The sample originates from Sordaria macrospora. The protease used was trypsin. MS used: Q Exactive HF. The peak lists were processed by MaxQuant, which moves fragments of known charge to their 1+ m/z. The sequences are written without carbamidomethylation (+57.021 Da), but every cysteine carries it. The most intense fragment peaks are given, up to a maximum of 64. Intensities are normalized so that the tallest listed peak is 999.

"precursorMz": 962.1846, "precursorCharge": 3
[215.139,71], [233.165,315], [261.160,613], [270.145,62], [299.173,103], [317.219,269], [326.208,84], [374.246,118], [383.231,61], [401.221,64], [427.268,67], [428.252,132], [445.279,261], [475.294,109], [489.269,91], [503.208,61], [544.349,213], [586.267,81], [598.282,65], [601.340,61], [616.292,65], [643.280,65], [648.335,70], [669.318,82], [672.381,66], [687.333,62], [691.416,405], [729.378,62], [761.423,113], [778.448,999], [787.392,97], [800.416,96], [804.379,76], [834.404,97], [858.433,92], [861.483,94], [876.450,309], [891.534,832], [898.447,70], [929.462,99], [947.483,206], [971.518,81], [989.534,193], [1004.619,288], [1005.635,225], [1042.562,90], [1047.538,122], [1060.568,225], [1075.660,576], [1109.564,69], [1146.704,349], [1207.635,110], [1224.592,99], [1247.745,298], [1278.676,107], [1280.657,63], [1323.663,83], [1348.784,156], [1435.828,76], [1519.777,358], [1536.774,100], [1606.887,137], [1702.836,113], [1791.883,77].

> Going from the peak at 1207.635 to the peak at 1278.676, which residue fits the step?
Between the peaks lies a gap of 71.041, matching alanine (A), for which the residue mass is 71.037.

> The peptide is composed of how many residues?
Residues: 29.

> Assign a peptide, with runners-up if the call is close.
IFITGSAADLAFAGNSTTAALLSFVQGLK
Posterior probability: 99%

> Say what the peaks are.
317.219: y3, 445.279: y4, 544.349: y5, 691.416: y6, 778.448: y7, 891.534: y8, 1004.619: y9, 1075.660: y10, 1146.704: y11, 1247.745: y12, 1348.784: y13, 1435.828: y14, 1606.887: y16, 261.160: b2, 374.246: b3, 475.294: b4, 761.423: b8, 876.450: b9, 989.534: b10, 1060.568: b11, 1207.635: b12, 1278.676: b13, 1536.774: b16, 427.268: y4-H2O, 428.252: y4-NH3, 601.340: b6-H2O, 672.381: b7-H2O, 858.433: b9-H2O, 971.518: b10-H2O, 1042.562: b11-H2O, 1791.883: b19-H2O, 233.165: a2, 215.139: internal-IT, 299.173: internal-QGL

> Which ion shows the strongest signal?
m/z 778.448 = y7; the last 7 residues (SFVQGLK), charge 1+.

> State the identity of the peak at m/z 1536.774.
The m/z 1536.774 peak is b16, meaning the first 16 residues (IFITGSAADLAFAGNS), charge 1+.